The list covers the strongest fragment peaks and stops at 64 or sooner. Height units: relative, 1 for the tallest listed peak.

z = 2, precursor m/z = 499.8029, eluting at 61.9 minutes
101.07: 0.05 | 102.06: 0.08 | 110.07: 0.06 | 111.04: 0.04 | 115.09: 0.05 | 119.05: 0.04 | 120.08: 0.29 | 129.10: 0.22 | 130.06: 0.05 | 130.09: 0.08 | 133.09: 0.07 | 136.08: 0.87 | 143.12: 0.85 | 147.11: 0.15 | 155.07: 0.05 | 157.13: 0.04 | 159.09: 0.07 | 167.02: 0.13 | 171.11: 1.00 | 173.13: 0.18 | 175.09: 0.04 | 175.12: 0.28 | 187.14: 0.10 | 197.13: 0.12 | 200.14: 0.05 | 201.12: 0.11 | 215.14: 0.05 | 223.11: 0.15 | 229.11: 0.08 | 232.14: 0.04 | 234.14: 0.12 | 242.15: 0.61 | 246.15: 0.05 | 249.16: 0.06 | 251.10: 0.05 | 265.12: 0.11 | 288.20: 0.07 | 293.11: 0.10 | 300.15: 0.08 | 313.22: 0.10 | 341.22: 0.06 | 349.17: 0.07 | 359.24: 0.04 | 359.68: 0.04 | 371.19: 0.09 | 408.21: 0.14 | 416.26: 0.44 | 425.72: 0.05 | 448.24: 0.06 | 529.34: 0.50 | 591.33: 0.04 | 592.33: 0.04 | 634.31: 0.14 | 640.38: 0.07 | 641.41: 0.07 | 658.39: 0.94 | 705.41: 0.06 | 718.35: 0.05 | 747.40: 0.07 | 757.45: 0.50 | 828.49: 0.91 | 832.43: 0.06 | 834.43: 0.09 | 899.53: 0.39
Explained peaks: imm E = 102.06; a2 = 143.12; b2 = 171.11; y1 = 175.12; b3 = 242.15; y2 = 246.15; a4 = 313.22; b4 = 341.22; y3 = 359.24; int. AAVE = 371.19; y4 = 416.26; y5 = 529.34; y6 = 658.39; y7 = 757.45; y8 = 828.49; y9 = 899.53
ID: VAAVELGLAR (confidence 99%)
Modified residues: none
Calculated mass: 997.5920 Da
Precursor error: -0.8 ppm
Share of listed intensity explained: 59%
Observed mass: 997.591 Da
Order taken from the database: none

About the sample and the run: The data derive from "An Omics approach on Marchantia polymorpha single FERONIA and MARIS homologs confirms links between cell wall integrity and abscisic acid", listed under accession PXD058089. The sample originates from Marchantia polymorpha. Sample conditions: run type: fraction series; material: thallus with rhizoids; pooled conditions: Tak-1, Tak-2, Mpfer-1, Mpmri-1; extract: strong cation exchange fractionation; fraction: SCX fraction 7. The digesting enzyme was trypsin. The instrument in this experiment was Q Exactive Plus; ions were fragmented by HCD.